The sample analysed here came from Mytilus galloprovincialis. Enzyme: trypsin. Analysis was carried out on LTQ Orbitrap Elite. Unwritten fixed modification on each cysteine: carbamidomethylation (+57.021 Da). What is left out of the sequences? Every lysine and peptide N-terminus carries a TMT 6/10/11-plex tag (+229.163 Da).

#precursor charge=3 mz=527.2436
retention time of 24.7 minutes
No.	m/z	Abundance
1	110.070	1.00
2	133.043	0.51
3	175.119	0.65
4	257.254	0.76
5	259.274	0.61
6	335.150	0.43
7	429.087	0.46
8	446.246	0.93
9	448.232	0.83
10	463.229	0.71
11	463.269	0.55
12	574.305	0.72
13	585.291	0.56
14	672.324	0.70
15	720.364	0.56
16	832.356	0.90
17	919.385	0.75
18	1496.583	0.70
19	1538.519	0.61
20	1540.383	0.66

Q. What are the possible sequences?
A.
1. TDQSSCSHICR 99%

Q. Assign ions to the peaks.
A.
175.119  y1
335.150  y2
448.232  y3
585.291  y4
672.324  y5
832.356  y6
919.385  y7
446.246  b2
574.305  b3
110.070  imm. H
133.043  imm. C(cam)